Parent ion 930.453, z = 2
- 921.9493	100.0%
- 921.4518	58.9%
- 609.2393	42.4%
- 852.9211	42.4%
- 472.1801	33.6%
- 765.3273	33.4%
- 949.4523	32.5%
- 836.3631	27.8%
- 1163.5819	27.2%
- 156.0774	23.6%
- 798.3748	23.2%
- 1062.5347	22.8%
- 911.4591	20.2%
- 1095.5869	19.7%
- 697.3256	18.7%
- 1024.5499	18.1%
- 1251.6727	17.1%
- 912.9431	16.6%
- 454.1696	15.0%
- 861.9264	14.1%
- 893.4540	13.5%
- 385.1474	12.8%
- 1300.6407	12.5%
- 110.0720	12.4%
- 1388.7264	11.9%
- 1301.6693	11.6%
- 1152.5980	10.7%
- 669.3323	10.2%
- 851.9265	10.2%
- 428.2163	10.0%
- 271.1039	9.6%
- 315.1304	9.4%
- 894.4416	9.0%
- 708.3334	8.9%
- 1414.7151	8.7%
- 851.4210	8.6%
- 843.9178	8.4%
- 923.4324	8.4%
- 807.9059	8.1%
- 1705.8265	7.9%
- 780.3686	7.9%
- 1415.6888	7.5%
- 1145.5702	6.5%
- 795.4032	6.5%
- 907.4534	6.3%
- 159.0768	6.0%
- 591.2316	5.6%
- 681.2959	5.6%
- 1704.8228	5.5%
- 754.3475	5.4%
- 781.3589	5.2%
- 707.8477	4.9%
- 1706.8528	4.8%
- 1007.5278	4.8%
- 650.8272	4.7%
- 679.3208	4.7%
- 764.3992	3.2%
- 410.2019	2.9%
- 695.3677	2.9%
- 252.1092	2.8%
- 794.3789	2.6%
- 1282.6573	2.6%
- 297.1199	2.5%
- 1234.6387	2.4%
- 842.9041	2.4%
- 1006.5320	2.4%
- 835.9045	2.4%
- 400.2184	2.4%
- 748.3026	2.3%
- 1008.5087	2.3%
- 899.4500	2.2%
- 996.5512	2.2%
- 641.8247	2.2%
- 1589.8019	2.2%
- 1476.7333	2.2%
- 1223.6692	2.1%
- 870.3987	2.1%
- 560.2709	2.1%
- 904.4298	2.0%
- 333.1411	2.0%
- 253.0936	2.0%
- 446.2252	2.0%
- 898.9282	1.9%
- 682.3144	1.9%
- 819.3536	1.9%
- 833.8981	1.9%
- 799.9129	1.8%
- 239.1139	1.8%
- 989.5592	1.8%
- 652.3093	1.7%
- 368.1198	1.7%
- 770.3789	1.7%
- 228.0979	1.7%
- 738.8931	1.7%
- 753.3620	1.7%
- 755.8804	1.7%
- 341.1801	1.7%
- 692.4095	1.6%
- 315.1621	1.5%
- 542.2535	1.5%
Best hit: SASSLNHTILAGVHSNDH (99%)
Calculated mass: 1858.8922 Da
Intensity explained: 85%
Backbone bonds with an ion: 16 of 17
Neutral mass: 1858.891 Da
Explained peaks: 110.0720 imm. H, 156.0774 y1, 159.0768 b2, 228.0979 b3-H2O, 239.1139 internal HT, 252.1092 internal NH, 253.0936 y2-H2O, 271.1039 y2, 315.1304 b4-H2O, 333.1411 b4, 368.1198 y3-NH3, 385.1474 y3, 428.2163 b5-H2O, 446.2252 b5, 454.1696 y4-H2O, 472.1801 y4, 542.2535 b6-H2O, 560.2709 b6, 591.2316 y5-H2O, 609.2393 y5, 641.8247 y12-H2O++, 650.8272 y12++, 669.3323 a7, 679.3208 b7-H2O, 697.3256 b7, 707.8477 y13++, 748.3026 y7-NH3, 755.8804 y14-NH3++, 765.3273 y7, 770.3789 a8, 780.3686 b8-H2O, 781.3589 b8-NH3, 795.4032 b16++, 798.3748 b8, 807.9059 y15++, 836.3631 y8, 842.9041 y16-NH3++, 843.9178 b17-H2O++, 851.4210 y16++, 851.9265 y16++ isotope, 852.9211 b17++, 893.4540 b9-H2O, 894.4416 b9-NH3, 911.4591 b9, 921.4518 precursor-H2O++, 921.9493 precursor-NH3++, 949.4523 y9, 996.5512 a10, 1006.5320 b10-H2O, 1007.5278 b10-NH3, 1024.5499 b10, 1062.5347 y10, 1095.5869 b11, 1145.5702 y11-H2O, 1152.5980 b12, 1163.5819 y11, 1223.6692 a13, 1234.6387 b13-NH3, 1251.6727 b13, 1300.6407 y12, 1388.7264 b14, 1589.8019 b16, 1704.8228 b17, 1705.8265 b17 isotope

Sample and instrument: The sample under study is from Homo sapiens. Ion dissociation was performed by HCD.